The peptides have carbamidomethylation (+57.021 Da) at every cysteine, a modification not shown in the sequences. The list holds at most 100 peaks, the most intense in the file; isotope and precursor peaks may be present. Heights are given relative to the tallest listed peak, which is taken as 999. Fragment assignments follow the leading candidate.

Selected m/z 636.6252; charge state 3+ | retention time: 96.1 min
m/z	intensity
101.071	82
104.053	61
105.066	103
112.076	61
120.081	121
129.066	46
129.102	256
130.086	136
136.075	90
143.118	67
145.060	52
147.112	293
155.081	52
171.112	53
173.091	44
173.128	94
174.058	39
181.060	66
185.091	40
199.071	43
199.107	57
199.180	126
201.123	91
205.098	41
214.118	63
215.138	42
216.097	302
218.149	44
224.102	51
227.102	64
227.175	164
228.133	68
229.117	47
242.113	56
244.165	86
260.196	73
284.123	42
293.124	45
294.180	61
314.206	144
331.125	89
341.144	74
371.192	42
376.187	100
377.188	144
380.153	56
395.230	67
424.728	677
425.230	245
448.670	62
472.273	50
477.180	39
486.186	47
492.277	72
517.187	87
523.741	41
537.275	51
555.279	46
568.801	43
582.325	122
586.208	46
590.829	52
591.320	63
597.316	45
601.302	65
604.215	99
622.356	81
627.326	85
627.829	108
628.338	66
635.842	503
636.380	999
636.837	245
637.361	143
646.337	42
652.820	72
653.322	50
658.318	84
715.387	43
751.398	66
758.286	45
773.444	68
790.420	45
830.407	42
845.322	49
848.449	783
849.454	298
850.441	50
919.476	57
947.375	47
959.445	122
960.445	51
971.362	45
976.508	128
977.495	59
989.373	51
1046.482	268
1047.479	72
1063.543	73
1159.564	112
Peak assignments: 101.071 [Q immonium] | 120.081 [F immonium] | 129.066 [int. GA] | 129.102 [y1-H2O+] | 130.086 [y1-NH3+] | 145.060 [int. GS] | 147.112 [y1+] | 155.081 [int. PG] | 185.091 [int. SP] | 199.071 [b2-NH3+] | 199.107 [int. PE-CO] | 215.138 [int. LT] | 216.097 [b2+] | 224.102 [int. SPG-H2O] | 227.102 [int. PE] | 228.133 [int. NL] | 242.113 [int. SPG] | 294.180 [y2+] | 331.125 [b3+] | 341.144 [int. PEN] | 395.230 [y3+] | 424.728 [y7++] | 425.230 [y7++ 13C] | 517.187 [b5+] | 555.279 [int. PENLT] | 586.208 [b6-H2O+] | 604.215 [b6+] | 622.356 [y5+] | 652.820 [y13++] | 653.322 [y13++ 13C] | 751.398 [y6+] | 758.286 [b8+] | 845.322 [b9+] | 848.449 [y7+] | 849.454 [y7+ 13C] | 919.476 [y8+] | 971.362 [b11-H2O+] | 976.508 [y9+] | 989.373 [b11+] | 1063.543 [y10+]
Shortlist:
1) SQDADSPGSSGAPENLTFK | 0.99
Mods: none
Calculated monoisotopic mass: 1906.8545 Da
Matched intensity: 46%
Bond coverage: 14 of 18
Neutral mass: 1906.854 Da

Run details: The sample comes from Homo sapiens. Conditions of this sample: material: colorectal tissue, microdissected cells (FFPE); clinical group: adenoma. Proteolysis was carried out with trypsin. Acquired with HCD fragmentation.